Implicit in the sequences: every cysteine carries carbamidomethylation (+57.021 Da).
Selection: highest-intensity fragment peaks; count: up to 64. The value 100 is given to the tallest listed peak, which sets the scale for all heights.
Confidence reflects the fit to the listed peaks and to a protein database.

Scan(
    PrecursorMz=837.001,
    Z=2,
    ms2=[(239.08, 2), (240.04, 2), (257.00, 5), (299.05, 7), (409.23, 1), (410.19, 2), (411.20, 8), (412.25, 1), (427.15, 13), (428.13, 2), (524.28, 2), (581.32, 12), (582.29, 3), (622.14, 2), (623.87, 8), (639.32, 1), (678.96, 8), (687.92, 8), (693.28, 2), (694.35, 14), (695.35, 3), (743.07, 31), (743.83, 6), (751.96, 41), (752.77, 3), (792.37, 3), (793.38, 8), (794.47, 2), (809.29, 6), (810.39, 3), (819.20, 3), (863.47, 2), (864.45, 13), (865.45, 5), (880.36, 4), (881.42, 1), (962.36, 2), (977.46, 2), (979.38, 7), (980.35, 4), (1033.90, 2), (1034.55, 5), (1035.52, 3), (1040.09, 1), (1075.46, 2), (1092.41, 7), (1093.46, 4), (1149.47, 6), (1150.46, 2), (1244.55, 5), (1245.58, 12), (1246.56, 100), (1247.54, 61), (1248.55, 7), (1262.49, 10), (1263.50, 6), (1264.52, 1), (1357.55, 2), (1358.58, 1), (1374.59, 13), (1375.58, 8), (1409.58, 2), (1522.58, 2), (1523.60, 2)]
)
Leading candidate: AVQQPDGLAVLGIFLK[Label:2H(4)]
Conf.: 99%
Elemental formula: C78H125[2H]4N19O21; Theoretical neutral mass: 1671.9861 Da; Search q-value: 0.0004; Taxon: Homo sapiens
Labelled peaks:
411.20 → y3
524.28 → y4
581.32 → y5
694.35 → y6
793.38 → y7
864.45 → y8
1034.55 → y10
1246.56 → y12
623.87 → y12(2+)
1374.59 → y13
687.92 → y13(2+)
751.96 → y14(2+)
299.05 → b3
427.15 → b4
809.29 → b8
880.36 → b9
979.38 → b10
1092.41 → b11
1149.47 → b12
1262.49 → b13
743.07 → y14-H2O(2+)
622.14 → b6-NH3
962.36 → b10-NH3
1075.46 → b11-NH3
1244.55 → b13-H2O
1245.58 → b13-NH3
412.25 → y3+i
428.13 → b4+i
582.29 → y5+i
695.35 → y6+i
794.47 → y7+i
810.39 → b8+i
865.45 → y8+i
881.42 → b9+i
980.35 → b10+i
1035.52 → y10+i
1093.46 → b11+i
1150.46 → b12+i
1247.54 → y12+i
1263.50 → b13+i
1375.58 → y13+i

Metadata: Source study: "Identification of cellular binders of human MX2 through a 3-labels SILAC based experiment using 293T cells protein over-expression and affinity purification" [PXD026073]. The sample is from Homo sapiens. Enzymatic digestion was performed using trypsin. Data acquired on LTQ Orbitrap Velos. Fragments were measured at unit resolution, so match them within 0.5 m/z.